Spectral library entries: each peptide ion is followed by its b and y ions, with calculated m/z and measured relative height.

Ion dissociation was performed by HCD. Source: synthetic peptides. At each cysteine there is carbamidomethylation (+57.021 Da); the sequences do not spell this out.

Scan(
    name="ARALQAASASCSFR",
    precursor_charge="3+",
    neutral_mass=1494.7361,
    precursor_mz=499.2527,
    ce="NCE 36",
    mz_values=[175.119, 228.146, 270.666, 285.129, 299.183, 306.185, 322.187, 328.645, 341.703, 385.219, 409.219, 412.267, 540.325, 569.250, 611.362, 656.282, 682.399, 727.319, 769.432, 814.351, 840.469, 885.388, 956.425],
    intensity_values=[19, 4, 12, 4, 9, 7, 8, 3, 1, 2, 29, 38, 69, 36, 83, 97, 25, 40, 11, 100, 5, 18, 9],
    annotation=["y1", "b2", "b5(2+)", "y4(2+)", "b3", "b6(2+)", "y2", "y5(2+)", "b7(2+)", "b8(2+)", "y3", "b4", "b5", "y4", "b6", "y5", "b7", "y6", "b8", "y7", "b9", "y8", "y9"]
)

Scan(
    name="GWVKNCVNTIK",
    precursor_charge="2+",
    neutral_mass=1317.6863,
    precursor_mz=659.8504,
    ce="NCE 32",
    mz_values=[147.113, 244.108, 260.197, 343.176, 361.245, 475.287, 479.732, 488.766, 530.256, 538.300, 574.356, 585.314, 631.340, 734.387, 745.345, 844.413, 848.429, 976.524, 1059.504, 1075.593, 1172.588],
    intensity_values=[42, 100, 10, 10, 7, 10, 3, 27, 7, 21, 5, 4, 3, 14, 4, 6, 56, 46, 7, 18, 5],
    annotation=["y1", "b2", "y2", "b3", "y3", "y4", "b8(2+)", "y8(2+)", "b9(2+)", "y9(2+)", "y5", "b5", "y10(2+)", "y6", "b6", "b7", "y7", "y8", "b9", "y9", "b10"]
)

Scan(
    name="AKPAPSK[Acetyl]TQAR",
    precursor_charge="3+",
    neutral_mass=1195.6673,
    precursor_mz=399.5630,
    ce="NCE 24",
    mz_values=[175.119, 200.139, 233.145, 238.135, 246.156, 297.192, 323.188, 361.713, 366.704, 368.229, 374.215, 415.230, 450.749, 465.282, 475.262, 476.267, 499.275, 563.322, 645.368, 722.420, 732.400, 829.453, 900.490],
    intensity_values=[9, 39, 3, 9, 16, 3, 6, 3, 2, 12, 38, 97, 8, 1, 100, 19, 52, 7, 15, 6, 14, 30, 5],
    annotation=["y1", "b2", "b5(2+)", "y4(2+)", "y2", "b3", "y5(2+)", "b7(2+)", "y6(2+)", "b4", "y3", "y7(2+)", "y8(2+)", "b5", "y4", "b9(2+)", "y9(2+)", "y10(2+)", "y5", "b7", "y6", "y7", "y8"]
)

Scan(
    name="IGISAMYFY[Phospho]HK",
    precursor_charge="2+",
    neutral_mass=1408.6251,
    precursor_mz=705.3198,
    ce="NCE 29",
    mz_values=[147.113, 171.113, 284.172, 284.197, 371.229, 442.266, 484.690, 520.209, 527.201, 563.725, 620.267, 648.778, 674.270, 837.333, 968.374, 1039.411, 1126.443, 1239.527, 1263.527, 1296.548],
    intensity_values=[10, 15, 10, 6, 8, 8, 9, 7, 21, 42, 23, 41, 37, 66, 65, 45, 100, 6, 3, 13],
    annotation=["y1", "b2", "y2", "b3", "b4", "b5", "y6(2+)", "y7(2+)", "y3", "y8(2+)", "y9(2+)", "y10(2+)", "y4", "y5", "y6", "y7", "y8", "y9", "b10", "y10"]
)

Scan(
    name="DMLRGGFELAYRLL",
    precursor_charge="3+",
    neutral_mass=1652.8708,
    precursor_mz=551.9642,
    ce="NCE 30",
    mz_values=[132.102, 247.075, 318.197, 374.739, 401.287, 453.711, 510.253, 516.260, 564.350, 630.303, 635.388, 647.867, 704.409, 705.353, 748.472, 761.895, 777.371, 877.514, 906.414, 1019.498],
    intensity_values=[3, 7, 8, 5, 10, 8, 3, 4, 83, 10, 100, 6, 34, 5, 42, 4, 28, 17, 91, 14],
    annotation=["y1", "b2", "y5(2+)", "y6(2+)", "y3", "b8(2+)", "b9(2+)", "b4", "y4", "b6", "y5", "y11(2+)", "y12(2+)", "b12(2+)", "y6", "b13(2+)", "b7", "y7", "b8", "b9"]
)

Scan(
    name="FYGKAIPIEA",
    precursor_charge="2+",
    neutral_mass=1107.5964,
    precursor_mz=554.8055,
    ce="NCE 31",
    mz_values=[219.098, 284.150, 311.139, 389.218, 429.234, 496.255, 542.318, 567.293, 680.377, 777.429, 798.472, 890.513],
    intensity_values=[25, 10, 25, 33, 60, 13, 6, 31, 100, 54, 23, 63],
    annotation=["y2", "b5(2+)", "b2", "b7(2+)", "y4", "b4", "y5", "b5", "b6", "b7", "y8", "b8"]
)

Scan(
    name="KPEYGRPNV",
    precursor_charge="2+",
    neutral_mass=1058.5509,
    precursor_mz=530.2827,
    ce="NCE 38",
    mz_values=[226.155, 232.129, 329.182, 355.198, 466.235, 471.743, 485.283, 542.305, 575.282, 705.368, 834.410, 931.463],
    intensity_values=[7, 1, 12, 2, 13, 2, 1, 15, 2, 58, 50, 100],
    annotation=["b2", "y2", "y3", "b3", "y8(2+)", "b8(2+)", "y4", "y5", "b5", "y6", "y7", "y8"]
)

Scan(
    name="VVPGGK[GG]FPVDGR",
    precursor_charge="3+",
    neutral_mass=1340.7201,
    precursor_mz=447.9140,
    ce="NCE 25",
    mz_values=[199.144, 232.140, 272.148, 347.167, 446.236, 466.751, 495.262, 523.773, 543.289, 572.299, 690.357, 989.516, 1046.538],
    intensity_values=[13, 13, 20, 15, 8, 1, 2, 3, 26, 100, 6, 1, 3],
    annotation=["b2", "y2", "y5(2+)", "y3", "y4", "y7(2+)", "y8(2+)", "y9(2+)", "y5", "y10(2+)", "y6", "y8", "y9"]
)

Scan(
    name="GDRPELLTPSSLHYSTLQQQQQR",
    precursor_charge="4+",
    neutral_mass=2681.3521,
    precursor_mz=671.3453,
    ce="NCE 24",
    mz_values=[175.119, 280.151, 303.178, 329.157, 334.672, 344.180, 391.214, 408.210, 431.236, 441.738, 464.752, 555.252, 558.791, 559.295, 600.971, 623.323, 634.654, 640.323, 666.009, 668.336, 672.348, 687.353, 702.367, 708.695, 708.853, 751.382, 781.420, 783.899, 808.911, 815.412, 827.415, 852.427, 877.939, 882.468, 900.953, 928.496, 934.481, 951.477, 998.510, 1008.019, 1029.544, 1062.540, 1116.576, 1126.569, 1279.639],
    intensity_values=[9, 4, 13, 1, 4, 7, 20, 10, 25, 58, 3, 6, 2, 39, 34, 4, 9, 1, 2, 28, 21, 53, 3, 3, 3, 4, 39, 3, 3, 17, 4, 6, 20, 37, 100, 2, 21, 18, 17, 1, 1, 3, 2, 1, 1],
    annotation=["y1", "y4(2+)", "y2", "b3", "b6(2+)", "y5(2+)", "b7(2+)", "y6(2+)", "y3", "b8(2+)", "y7(2+)", "b5", "y9(2+)", "y4", "y15(3+)", "b17(3+)", "y16(3+)", "y10(2+)", "b18(3+)", "b6", "y17(3+)", "y5", "b13(2+)", "b19(3+)", "y11(2+)", "b20(3+)", "b7", "b14(2+)", "y13(2+)", "y6", "b15(2+)", "y14(2+)", "b16(2+)", "b8", "y15(2+)", "y7", "b17(2+)", "y16(2+)", "b18(2+)", "y17(2+)", "y8", "b19(2+)", "y9", "b20(2+)", "y10"]
)

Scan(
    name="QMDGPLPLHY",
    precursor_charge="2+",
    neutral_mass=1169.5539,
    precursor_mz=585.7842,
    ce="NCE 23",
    mz_values=[182.081, 260.106, 319.140, 370.211, 375.133, 398.721, 432.155, 432.224, 456.235, 495.247, 521.755, 529.277, 642.292, 739.414, 796.435, 852.428, 911.462, 1042.503],
    intensity_values=[22, 11, 15, 13, 4, 6, 2, 3, 6, 10, 2, 100, 4, 17, 18, 3, 33, 3],
    annotation=["y1", "b2", "y2", "y6(2+)", "b3", "y7(2+)", "b4", "y3", "y8(2+)", "b9(2+)", "y9(2+)", "y4", "b6", "y6", "y7", "b8", "y8", "y9"]
)

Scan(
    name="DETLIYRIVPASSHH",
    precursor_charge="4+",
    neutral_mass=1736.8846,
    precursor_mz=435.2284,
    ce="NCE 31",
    mz_values=[156.077, 190.587, 234.104, 245.077, 293.136, 318.148, 346.124, 380.168, 389.540, 446.232, 467.200, 502.275, 538.237, 583.807, 635.290, 640.349, 696.891, 891.457, 1004.541, 1103.609],
    intensity_values=[100, 3, 3, 32, 10, 29, 7, 13, 3, 12, 36, 3, 17, 19, 48, 41, 4, 5, 5, 2],
    annotation=["y1", "y3(2+)", "y4(2+)", "b2", "y2", "y6(2+)", "b3", "y3", "y10(3+)", "b7(2+)", "y4", "y9(2+)", "y5", "y10(2+)", "y6", "y11(2+)", "y12(2+)", "b7", "b8", "b9"]
)

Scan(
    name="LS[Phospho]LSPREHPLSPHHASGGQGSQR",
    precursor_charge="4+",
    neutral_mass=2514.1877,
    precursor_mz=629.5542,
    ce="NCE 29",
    mz_values=[175.119, 281.090, 447.231, 492.734, 505.919, 561.263, 575.290, 605.803, 609.790, 632.311, 653.306, 679.004, 689.333, 690.329, 708.014, 709.848, 738.346, 745.709, 758.374, 766.375, 776.365, 801.375, 847.402, 984.461, 1000.461],
    intensity_values=[6, 3, 7, 47, 38, 13, 2, 100, 29, 8, 30, 24, 21, 6, 36, 10, 3, 16, 44, 7, 66, 11, 53, 13, 3],
    annotation=["y1", "b2", "y4", "y10(2+)", "y15(3+)", "y11(2+)", "y5", "b10(2+)", "y12(2+)", "y6", "y13(2+)", "y19(3+)", "y7", "b19(3+)", "y20(3+)", "y14(2+)", "b21(3+)", "y21(3+)", "y15(2+)", "b13(2+)", "y8", "y22(3+)", "y9", "y10", "b8"]
)

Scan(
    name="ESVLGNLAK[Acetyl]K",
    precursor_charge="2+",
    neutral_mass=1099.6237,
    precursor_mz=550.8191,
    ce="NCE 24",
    mz_values=[147.113, 217.082, 316.150, 317.218, 388.255, 393.248, 429.234, 442.782, 486.298, 501.340, 615.382, 672.404, 785.488, 884.556, 954.525, 971.588],
    intensity_values=[11, 8, 19, 8, 13, 15, 5, 9, 1, 9, 14, 100, 46, 10, 1, 2],
    annotation=["y1", "b2", "b3", "y2", "y3", "y7(2+)", "b4", "y8(2+)", "y9(2+)", "y4", "y5", "y6", "y7", "y8", "b9", "y9"]
)

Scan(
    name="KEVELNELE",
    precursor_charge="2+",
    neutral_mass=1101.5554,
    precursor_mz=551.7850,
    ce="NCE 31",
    mz_values=[148.060, 258.145, 261.145, 357.213, 421.716, 486.256, 599.340, 713.383, 842.425, 955.509],
    intensity_values=[69, 4, 29, 7, 8, 13, 24, 25, 100, 18],
    annotation=["y1", "b2", "y2", "b3", "b7(2+)", "b4", "b5", "b6", "b7", "b8"]
)